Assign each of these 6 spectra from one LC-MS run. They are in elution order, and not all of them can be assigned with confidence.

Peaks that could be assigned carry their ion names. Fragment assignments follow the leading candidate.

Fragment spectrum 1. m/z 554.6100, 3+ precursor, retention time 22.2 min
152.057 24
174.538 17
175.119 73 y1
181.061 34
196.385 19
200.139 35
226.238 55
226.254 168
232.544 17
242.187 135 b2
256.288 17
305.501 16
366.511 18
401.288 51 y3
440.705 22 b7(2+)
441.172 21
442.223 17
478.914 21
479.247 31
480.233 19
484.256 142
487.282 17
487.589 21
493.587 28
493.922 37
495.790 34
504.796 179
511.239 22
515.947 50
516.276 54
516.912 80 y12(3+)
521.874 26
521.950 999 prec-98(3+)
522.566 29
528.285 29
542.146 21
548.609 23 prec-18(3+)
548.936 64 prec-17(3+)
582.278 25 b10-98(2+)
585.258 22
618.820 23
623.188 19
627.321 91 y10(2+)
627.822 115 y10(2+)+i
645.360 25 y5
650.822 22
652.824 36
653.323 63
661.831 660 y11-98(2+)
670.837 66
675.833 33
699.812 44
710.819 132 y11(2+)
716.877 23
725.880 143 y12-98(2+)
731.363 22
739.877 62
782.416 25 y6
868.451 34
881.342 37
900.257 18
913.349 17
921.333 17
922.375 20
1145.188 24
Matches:
1. LKS(ph)SNNRHEDLLR: highly likely, 95%
Intensity explained: 59%; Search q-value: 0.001

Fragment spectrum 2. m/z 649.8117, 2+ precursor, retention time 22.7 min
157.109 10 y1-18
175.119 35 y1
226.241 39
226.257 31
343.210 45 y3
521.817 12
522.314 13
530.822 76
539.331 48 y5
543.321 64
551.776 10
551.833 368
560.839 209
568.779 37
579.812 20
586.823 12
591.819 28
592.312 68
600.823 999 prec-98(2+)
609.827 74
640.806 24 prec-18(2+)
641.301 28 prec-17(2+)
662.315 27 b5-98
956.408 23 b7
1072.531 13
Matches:
1. RIS(ph)RS(ph)PVPAR: highly likely, 90%
Intensity explained: 54%; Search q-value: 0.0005

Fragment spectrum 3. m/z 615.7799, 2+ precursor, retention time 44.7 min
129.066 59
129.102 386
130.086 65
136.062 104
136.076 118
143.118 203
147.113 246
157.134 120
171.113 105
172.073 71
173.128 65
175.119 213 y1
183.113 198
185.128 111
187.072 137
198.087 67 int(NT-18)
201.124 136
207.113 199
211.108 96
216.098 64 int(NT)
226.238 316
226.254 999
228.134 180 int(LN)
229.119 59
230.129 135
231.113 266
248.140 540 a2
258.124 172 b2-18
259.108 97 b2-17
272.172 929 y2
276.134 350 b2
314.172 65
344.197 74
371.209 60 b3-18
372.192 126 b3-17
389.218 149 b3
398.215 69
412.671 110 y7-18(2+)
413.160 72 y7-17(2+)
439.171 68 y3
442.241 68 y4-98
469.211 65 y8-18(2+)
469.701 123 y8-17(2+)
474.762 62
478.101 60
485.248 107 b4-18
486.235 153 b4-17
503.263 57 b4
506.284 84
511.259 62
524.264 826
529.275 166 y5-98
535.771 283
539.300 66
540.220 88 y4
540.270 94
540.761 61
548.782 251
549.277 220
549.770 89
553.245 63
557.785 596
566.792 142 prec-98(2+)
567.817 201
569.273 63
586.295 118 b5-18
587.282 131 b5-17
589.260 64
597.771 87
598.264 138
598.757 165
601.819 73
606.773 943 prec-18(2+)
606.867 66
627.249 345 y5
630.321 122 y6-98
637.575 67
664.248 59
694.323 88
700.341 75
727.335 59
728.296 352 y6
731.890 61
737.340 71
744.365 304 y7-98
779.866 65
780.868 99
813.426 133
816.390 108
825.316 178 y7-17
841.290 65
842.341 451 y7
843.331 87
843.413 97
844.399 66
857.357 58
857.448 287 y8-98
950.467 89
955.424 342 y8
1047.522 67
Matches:
1. QFLNTSTS(ph)PR: almost certain, 98%
Intensity explained: 45%; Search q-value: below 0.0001

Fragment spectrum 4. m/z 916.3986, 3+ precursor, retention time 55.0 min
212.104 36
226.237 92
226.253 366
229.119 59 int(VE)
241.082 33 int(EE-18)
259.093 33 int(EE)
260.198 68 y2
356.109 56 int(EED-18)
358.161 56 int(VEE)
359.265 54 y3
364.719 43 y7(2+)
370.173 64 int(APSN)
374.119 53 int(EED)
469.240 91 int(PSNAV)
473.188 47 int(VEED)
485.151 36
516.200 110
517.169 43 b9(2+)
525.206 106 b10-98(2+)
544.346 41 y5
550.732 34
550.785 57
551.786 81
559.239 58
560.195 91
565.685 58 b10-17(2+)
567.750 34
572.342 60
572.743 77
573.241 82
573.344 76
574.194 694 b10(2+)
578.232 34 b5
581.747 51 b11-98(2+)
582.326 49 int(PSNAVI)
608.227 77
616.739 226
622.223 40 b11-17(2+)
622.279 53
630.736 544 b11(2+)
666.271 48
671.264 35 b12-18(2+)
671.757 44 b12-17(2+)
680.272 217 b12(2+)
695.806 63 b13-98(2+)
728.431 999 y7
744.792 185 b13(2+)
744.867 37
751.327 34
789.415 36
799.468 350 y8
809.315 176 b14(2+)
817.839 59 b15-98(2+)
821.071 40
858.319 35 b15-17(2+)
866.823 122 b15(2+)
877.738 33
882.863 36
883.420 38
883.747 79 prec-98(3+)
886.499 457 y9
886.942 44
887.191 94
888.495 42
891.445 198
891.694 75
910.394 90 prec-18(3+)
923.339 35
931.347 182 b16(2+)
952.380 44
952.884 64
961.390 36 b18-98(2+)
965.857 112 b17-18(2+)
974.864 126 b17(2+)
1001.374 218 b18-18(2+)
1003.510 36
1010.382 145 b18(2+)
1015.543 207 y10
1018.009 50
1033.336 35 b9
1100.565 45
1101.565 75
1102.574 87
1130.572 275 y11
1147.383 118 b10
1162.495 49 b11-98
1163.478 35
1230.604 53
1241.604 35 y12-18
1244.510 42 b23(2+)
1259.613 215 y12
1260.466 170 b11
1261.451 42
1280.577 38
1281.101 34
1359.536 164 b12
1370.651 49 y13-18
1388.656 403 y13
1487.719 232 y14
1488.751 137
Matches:
1. SHDHTS(ph)SSNNIVEEDESAPSNAVIK: about even, 45%
2. SHDHTSS(ph)SNNIVEEDESAPSNAVIK: less likely, 30%
3. SHDHTSSS(ph)NNIVEEDESAPSNAVIK: less likely, 15%
These differ only in where the modification sits.

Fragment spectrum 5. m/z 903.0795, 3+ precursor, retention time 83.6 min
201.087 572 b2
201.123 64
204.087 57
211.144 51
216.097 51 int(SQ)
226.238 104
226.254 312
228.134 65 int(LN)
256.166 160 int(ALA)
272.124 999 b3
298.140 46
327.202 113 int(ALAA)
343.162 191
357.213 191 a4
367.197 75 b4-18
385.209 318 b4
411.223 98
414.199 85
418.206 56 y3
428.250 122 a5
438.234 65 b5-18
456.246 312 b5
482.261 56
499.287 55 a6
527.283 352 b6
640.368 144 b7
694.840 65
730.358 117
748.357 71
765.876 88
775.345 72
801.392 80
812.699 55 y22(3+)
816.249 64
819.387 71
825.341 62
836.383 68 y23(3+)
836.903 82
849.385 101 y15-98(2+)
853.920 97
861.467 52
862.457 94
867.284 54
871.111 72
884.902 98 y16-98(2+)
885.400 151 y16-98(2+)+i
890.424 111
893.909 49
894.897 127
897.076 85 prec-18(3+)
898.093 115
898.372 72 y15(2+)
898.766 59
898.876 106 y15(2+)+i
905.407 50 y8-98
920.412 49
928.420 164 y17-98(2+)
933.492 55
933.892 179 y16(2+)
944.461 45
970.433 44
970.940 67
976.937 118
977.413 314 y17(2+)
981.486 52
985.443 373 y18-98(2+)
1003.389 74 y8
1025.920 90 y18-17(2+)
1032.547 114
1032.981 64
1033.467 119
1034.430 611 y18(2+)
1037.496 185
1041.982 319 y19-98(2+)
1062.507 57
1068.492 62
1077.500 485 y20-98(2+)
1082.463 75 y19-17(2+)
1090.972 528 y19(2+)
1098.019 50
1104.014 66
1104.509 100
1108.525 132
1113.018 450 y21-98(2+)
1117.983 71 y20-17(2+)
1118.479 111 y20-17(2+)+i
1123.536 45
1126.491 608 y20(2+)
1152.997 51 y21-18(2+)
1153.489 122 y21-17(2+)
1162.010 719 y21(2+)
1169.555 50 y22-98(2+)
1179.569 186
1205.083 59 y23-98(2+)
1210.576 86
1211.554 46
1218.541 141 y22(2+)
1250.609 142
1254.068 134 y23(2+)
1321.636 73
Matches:
1. AEALAALNSAFNSSSNRPAYS(ph)SQDR: about even, 50%
2. AEALAALNSAFNSSSNRPAYSS(ph)QDR: about even, 40%
These differ only in where the modification sits.

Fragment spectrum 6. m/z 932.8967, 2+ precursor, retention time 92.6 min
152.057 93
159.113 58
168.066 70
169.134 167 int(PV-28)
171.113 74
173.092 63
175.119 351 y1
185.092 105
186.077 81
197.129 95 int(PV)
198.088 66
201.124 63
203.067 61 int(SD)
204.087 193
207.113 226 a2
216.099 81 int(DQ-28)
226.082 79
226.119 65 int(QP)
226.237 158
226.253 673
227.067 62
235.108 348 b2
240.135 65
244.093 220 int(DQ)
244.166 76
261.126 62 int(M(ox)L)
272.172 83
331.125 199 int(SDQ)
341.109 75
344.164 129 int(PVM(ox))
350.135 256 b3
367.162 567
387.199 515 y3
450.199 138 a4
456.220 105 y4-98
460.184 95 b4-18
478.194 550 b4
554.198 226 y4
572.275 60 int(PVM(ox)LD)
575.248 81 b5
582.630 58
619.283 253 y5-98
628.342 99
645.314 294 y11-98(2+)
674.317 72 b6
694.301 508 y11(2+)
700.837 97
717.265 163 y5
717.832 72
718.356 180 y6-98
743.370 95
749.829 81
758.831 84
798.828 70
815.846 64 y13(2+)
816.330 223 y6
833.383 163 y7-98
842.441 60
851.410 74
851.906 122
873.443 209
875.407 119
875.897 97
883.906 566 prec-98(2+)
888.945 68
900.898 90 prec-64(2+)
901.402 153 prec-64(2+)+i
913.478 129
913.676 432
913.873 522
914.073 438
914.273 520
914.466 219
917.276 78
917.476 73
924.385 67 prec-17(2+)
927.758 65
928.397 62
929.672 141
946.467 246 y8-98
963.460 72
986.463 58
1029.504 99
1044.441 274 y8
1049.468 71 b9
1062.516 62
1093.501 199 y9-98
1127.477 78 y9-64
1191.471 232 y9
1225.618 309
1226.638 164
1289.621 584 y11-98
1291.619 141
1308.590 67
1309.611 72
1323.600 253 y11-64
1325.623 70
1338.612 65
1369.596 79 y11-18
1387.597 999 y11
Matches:
1. FSDQPVM(ox)LDVYS(ph)PDR: almost certain, 99%
Intensity explained: 55%; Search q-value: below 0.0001

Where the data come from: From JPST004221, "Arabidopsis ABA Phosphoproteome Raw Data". The sample derives from Arabidopsis thaliana. The sample: strain: Col-0; genotype: wild type; material: shoot; treatment: abscisic acid (ABA); dose: 50 µM; time: 90 min; extract: phosphopeptide enrichment (HAMMOC). The digest was prepared with trypsin. Instrument: Q Exactive, HCD.